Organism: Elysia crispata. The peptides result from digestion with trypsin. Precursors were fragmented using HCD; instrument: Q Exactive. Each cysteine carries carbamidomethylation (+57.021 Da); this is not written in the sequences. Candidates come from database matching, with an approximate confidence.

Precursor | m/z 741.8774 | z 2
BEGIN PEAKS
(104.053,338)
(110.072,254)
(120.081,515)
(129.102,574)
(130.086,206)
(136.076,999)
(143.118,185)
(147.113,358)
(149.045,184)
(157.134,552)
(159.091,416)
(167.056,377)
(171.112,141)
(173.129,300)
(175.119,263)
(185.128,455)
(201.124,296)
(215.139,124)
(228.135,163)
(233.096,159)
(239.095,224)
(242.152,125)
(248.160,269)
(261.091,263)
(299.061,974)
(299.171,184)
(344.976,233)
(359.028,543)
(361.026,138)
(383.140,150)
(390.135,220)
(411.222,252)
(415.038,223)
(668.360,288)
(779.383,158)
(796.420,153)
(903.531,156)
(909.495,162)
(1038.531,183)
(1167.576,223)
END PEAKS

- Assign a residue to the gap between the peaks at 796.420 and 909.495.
  Gap of 113.075 observed, consistent with residue mass 113.084 for leucine or isoleucine (L/I).

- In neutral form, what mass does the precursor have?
  Neutral mass: 1481.740 Da; formula: (m/z − 1.00728) × 2.

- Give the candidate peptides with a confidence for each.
  ALMEEIQSGLYTK (0.99)

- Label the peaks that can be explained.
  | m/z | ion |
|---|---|
| 136.076 | immonium Y |
| 129.102 | y1-H2O |
| 157.134 | a2 |
| 185.128 | b2 |
| 147.113 | y1 |
| 104.053 | immonium M |
| 668.360 | y6 |
| 248.160 | y2 |
| 411.222 | y3 |
| 1167.576 | y10 |
| 390.135 | int MEE |
| 130.086 | y1-NH3 |
| 909.495 | y8 |
| 779.383 | y7-NH3 |
| 796.420 | y7 |

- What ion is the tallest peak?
  The annotation at m/z 136.076 is immonium Y, which stands for the immonium ion of tyrosine.

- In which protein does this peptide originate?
  Bifunctional glutamate/proline--tRNA ligase (RRG08_058554, A0AAE0XU84), residues 1662 to 1674.

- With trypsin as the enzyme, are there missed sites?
  None.